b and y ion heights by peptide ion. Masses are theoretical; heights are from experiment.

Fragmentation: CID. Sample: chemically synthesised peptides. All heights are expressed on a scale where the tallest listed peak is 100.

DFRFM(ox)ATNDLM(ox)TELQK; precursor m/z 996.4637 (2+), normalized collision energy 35
• mz:388.255 | ab:7 | annotation:y3
• mz:419.204 | ab:4 | annotation:b3
• mz:497.250 | ab:1 | annotation:y8^2
• mz:500.221 | ab:1 | annotation:b8^2
• mz:517.298 | ab:3 | annotation:y4
• mz:554.271 | ab:1 | annotation:y9^2
• mz:566.272 | ab:2 | annotation:b4
• mz:614.277 | ab:1 | annotation:b10^2
• mz:618.346 | ab:7 | annotation:y5
• mz:640.314 | ab:1 | annotation:y11^2
• mz:713.308 | ab:6 | annotation:b5
• mz:738.318 | ab:3 | annotation:b12^2
• mz:765.381 | ab:5 | annotation:y6
• mz:784.345 | ab:5 | annotation:b6
• mz:787.365 | ab:2 | annotation:y13^2
• mz:802.840 | ab:3 | annotation:b13^2
• mz:859.382 | ab:4 | annotation:b14^2
• mz:865.416 | ab:8 | annotation:y14^2
• mz:878.465 | ab:27 | annotation:y7
• mz:885.392 | ab:7 | annotation:b7
• mz:923.411 | ab:13 | annotation:b15^2
• mz:938.950 | ab:100 | annotation:y15^2
• mz:999.435 | ab:3 | annotation:b8
• mz:1107.535 | ab:3 | annotation:y9
• mz:1114.462 | ab:29 | annotation:b9
• mz:1208.583 | ab:3 | annotation:y10
• mz:1227.546 | ab:12 | annotation:b10
• mz:1279.620 | ab:4 | annotation:y11
• mz:1374.582 | ab:8 | annotation:b11
• mz:1426.655 | ab:1 | annotation:y12
• mz:1475.629 | ab:2 | annotation:b12
• mz:1573.724 | ab:2 | annotation:y13
• mz:1604.672 | ab:9 | annotation:b13
• mz:1717.756 | ab:7 | annotation:b14
• mz:1729.825 | ab:1 | annotation:y14
• mz:1845.815 | ab:4 | annotation:b15

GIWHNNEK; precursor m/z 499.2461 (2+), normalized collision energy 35
• mz:147.113 | ab:1 | annotation:y1
• mz:171.113 | ab:2 | annotation:b2
• mz:276.155 | ab:1 | annotation:y2
• mz:304.651 | ab:1 | annotation:b5^2
• mz:321.154 | ab:3 | annotation:y5^2
• mz:357.192 | ab:2 | annotation:b3
• mz:361.672 | ab:1 | annotation:b6^2
• mz:390.198 | ab:5 | annotation:y3
• mz:414.193 | ab:100 | annotation:y6^2
• mz:426.193 | ab:2 | annotation:b7^2
• mz:470.735 | ab:4 | annotation:y7^2
• mz:494.251 | ab:2 | annotation:b4
• mz:504.241 | ab:5 | annotation:y4
• mz:608.294 | ab:3 | annotation:b5
• mz:641.300 | ab:29 | annotation:y5
• mz:722.337 | ab:6 | annotation:b6
• mz:827.379 | ab:23 | annotation:y6
• mz:851.379 | ab:10 | annotation:b7

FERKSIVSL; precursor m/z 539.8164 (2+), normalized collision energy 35
• mz:219.134 | ab:26 | annotation:y2
• mz:277.118 | ab:8 | annotation:b2
• mz:281.161 | ab:1 | annotation:b4^2
• mz:318.202 | ab:4 | annotation:y3
• mz:381.219 | ab:9 | annotation:b6^2
• mz:401.761 | ab:31 | annotation:y7^2
• mz:430.753 | ab:100 | annotation:b7^2
• mz:433.219 | ab:5 | annotation:b3
• mz:474.269 | ab:61 | annotation:b8^2
• mz:518.318 | ab:11 | annotation:y5
• mz:561.314 | ab:10 | annotation:b4
• mz:646.413 | ab:3 | annotation:y6
• mz:648.346 | ab:7 | annotation:b5
• mz:761.430 | ab:31 | annotation:b6
• mz:802.515 | ab:5 | annotation:y7
• mz:860.499 | ab:57 | annotation:b7
• mz:931.557 | ab:1 | annotation:y8
• mz:947.531 | ab:3 | annotation:b8

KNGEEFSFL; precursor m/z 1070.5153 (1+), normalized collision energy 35
• mz:300.167 | ab:1 | annotation:b3
• mz:366.202 | ab:8 | annotation:y3
• mz:429.209 | ab:13 | annotation:b4
• mz:513.271 | ab:18 | annotation:y4
• mz:558.252 | ab:47 | annotation:b5
• mz:642.313 | ab:8 | annotation:y5
• mz:705.320 | ab:67 | annotation:b6
• mz:771.356 | ab:2 | annotation:y6
• mz:792.352 | ab:81 | annotation:b7
• mz:828.377 | ab:9 | annotation:y7
• mz:939.421 | ab:100 | annotation:b8
• mz:942.420 | ab:22 | annotation:y8

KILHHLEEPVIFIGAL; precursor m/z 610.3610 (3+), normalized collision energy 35
• mz:203.139 | ab:2 | annotation:y2
• mz:242.186 | ab:1 | annotation:b2
• mz:260.160 | ab:3 | annotation:y3
• mz:315.198 | ab:1 | annotation:b5^2
• mz:355.270 | ab:1 | annotation:b3
• mz:373.245 | ab:5 | annotation:y4
• mz:436.261 | ab:1 | annotation:b7^2
• mz:492.329 | ab:1 | annotation:b4
• mz:500.782 | ab:1 | annotation:b8^2
• mz:520.313 | ab:5 | annotation:y5
• mz:549.309 | ab:1 | annotation:b9^2
• mz:598.843 | ab:3 | annotation:b10^2
• mz:629.388 | ab:1 | annotation:b5
• mz:633.397 | ab:1 | annotation:y6
• mz:655.385 | ab:16 | annotation:b11^2
• mz:669.377 | ab:1 | annotation:y12^2
• mz:728.919 | ab:31 | annotation:b12^2
• mz:732.465 | ab:1 | annotation:y7
• mz:742.472 | ab:1 | annotation:b6
• mz:785.461 | ab:50 | annotation:b13^2
• mz:794.448 | ab:1 | annotation:y14^2
• mz:813.972 | ab:59 | annotation:b14^2
• mz:829.518 | ab:1 | annotation:y8
• mz:849.490 | ab:100 | annotation:b15^2
• mz:871.515 | ab:1 | annotation:b7
• mz:958.561 | ab:1 | annotation:y9
• mz:1000.557 | ab:1 | annotation:b8
• mz:1087.603 | ab:1 | annotation:y10
• mz:1200.688 | ab:1 | annotation:y11

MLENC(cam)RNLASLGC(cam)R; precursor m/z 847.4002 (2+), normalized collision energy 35
• mz:245.132 | ab:1 | annotation:b2
• mz:335.150 | ab:3 | annotation:y2
• mz:374.174 | ab:3 | annotation:b3
• mz:392.171 | ab:13 | annotation:y3
• mz:488.217 | ab:9 | annotation:b4
• mz:505.255 | ab:12 | annotation:y4
• mz:516.242 | ab:2 | annotation:b8^2
• mz:592.287 | ab:44 | annotation:y5
• mz:595.276 | ab:3 | annotation:b10^2
• mz:603.795 | ab:12 | annotation:y10^2
• mz:648.248 | ab:3 | annotation:b5
• mz:651.818 | ab:2 | annotation:b11^2
• mz:660.817 | ab:100 | annotation:y11^2
• mz:663.324 | ab:37 | annotation:y6
• mz:680.329 | ab:2 | annotation:b12^2
• mz:725.338 | ab:8 | annotation:y12^2
• mz:760.344 | ab:3 | annotation:b13^2
• mz:776.408 | ab:22 | annotation:y7
• mz:804.349 | ab:16 | annotation:b6
• mz:890.451 | ab:40 | annotation:y8
• mz:918.392 | ab:10 | annotation:b7
• mz:1031.476 | ab:13 | annotation:b8
• mz:1046.552 | ab:1 | annotation:y9
• mz:1102.513 | ab:35 | annotation:b9
• mz:1189.545 | ab:23 | annotation:b10
• mz:1206.583 | ab:1 | annotation:y10
• mz:1302.629 | ab:23 | annotation:b11
• mz:1320.626 | ab:1 | annotation:y11
• mz:1359.651 | ab:11 | annotation:b12
• mz:1449.669 | ab:1 | annotation:y12
• mz:1519.681 | ab:12 | annotation:b13

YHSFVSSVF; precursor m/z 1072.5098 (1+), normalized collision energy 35
• mz:301.130 | ab:1 | annotation:b2
• mz:352.187 | ab:1 | annotation:y3
• mz:388.162 | ab:2 | annotation:b3
• mz:439.219 | ab:1 | annotation:y4
• mz:535.230 | ab:3 | annotation:b4
• mz:538.287 | ab:1 | annotation:y5
• mz:634.298 | ab:22 | annotation:b5
• mz:685.356 | ab:2 | annotation:y6
• mz:721.330 | ab:9 | annotation:b6
• mz:772.388 | ab:8 | annotation:y7
• mz:808.362 | ab:14 | annotation:b7
• mz:907.431 | ab:100 | annotation:b8
• mz:909.446 | ab:1 | annotation:y8

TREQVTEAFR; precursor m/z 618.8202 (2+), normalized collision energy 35
• mz:175.119 | ab:6 | annotation:y1
• mz:258.156 | ab:12 | annotation:b2
• mz:312.161 | ab:1 | annotation:y5^2
• mz:322.187 | ab:7 | annotation:y2
• mz:358.190 | ab:7 | annotation:b6^2
• mz:361.695 | ab:1 | annotation:y6^2
• mz:387.199 | ab:13 | annotation:b3
• mz:393.224 | ab:92 | annotation:y3
• mz:422.712 | ab:3 | annotation:b7^2
• mz:425.725 | ab:2 | annotation:y7^2
• mz:458.230 | ab:4 | annotation:b8^2
• mz:490.246 | ab:1 | annotation:y8^2
• mz:515.257 | ab:11 | annotation:b4
• mz:522.267 | ab:16 | annotation:y4
• mz:568.296 | ab:15 | annotation:y9^2
• mz:614.326 | ab:1 | annotation:b5
• mz:623.315 | ab:34 | annotation:y5
• mz:715.373 | ab:12 | annotation:b6
• mz:722.383 | ab:36 | annotation:y6
• mz:844.416 | ab:100 | annotation:b7
• mz:850.442 | ab:40 | annotation:y7
• mz:915.453 | ab:48 | annotation:b8
• mz:979.484 | ab:71 | annotation:y8
• mz:1062.521 | ab:46 | annotation:b9

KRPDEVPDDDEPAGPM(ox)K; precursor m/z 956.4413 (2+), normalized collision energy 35
• mz:285.203 | ab:3 | annotation:b2
• mz:294.148 | ab:1 | annotation:y2
• mz:382.256 | ab:1 | annotation:b3
• mz:391.201 | ab:6 | annotation:y3
• mz:430.695 | ab:2 | annotation:y8^2
• mz:448.222 | ab:8 | annotation:y4
• mz:469.241 | ab:1 | annotation:b8^2
• mz:488.208 | ab:3 | annotation:y9^2
• mz:497.283 | ab:34 | annotation:b4
• mz:519.260 | ab:2 | annotation:y5
• mz:594.248 | ab:1 | annotation:y11^2
• mz:616.312 | ab:31 | annotation:y6
• mz:626.326 | ab:18 | annotation:b5
• mz:643.782 | ab:1 | annotation:y12^2
• mz:648.789 | ab:1 | annotation:b11^2
• mz:697.315 | ab:9 | annotation:b12^2
• mz:708.303 | ab:2 | annotation:y13^2
• mz:725.394 | ab:45 | annotation:b6
• mz:732.834 | ab:1 | annotation:b13^2
• mz:745.355 | ab:38 | annotation:y7
• mz:761.344 | ab:1 | annotation:b14^2
• mz:765.817 | ab:3 | annotation:y14^2
• mz:809.871 | ab:3 | annotation:b15^2
• mz:814.343 | ab:1 | annotation:y15^2
• mz:822.447 | ab:2 | annotation:b7
• mz:860.382 | ab:60 | annotation:y8
• mz:883.388 | ab:17 | annotation:b16^2
• mz:892.394 | ab:46 | annotation:y16^2
• mz:937.474 | ab:52 | annotation:b8
• mz:975.409 | ab:25 | annotation:y9
• mz:1052.501 | ab:64 | annotation:b9
• mz:1090.436 | ab:1 | annotation:y10
• mz:1167.528 | ab:100 | annotation:b10
• mz:1187.489 | ab:33 | annotation:y11
• mz:1286.557 | ab:11 | annotation:y12
• mz:1296.570 | ab:61 | annotation:b11
• mz:1393.623 | ab:2 | annotation:b12
• mz:1415.599 | ab:20 | annotation:y13
• mz:1464.660 | ab:18 | annotation:b13
• mz:1521.682 | ab:13 | annotation:b14
• mz:1530.626 | ab:1 | annotation:y14
• mz:1618.734 | ab:1 | annotation:b15
• mz:1627.679 | ab:13 | annotation:y15
• mz:1765.770 | ab:1 | annotation:b16
• mz:1783.780 | ab:1 | annotation:y16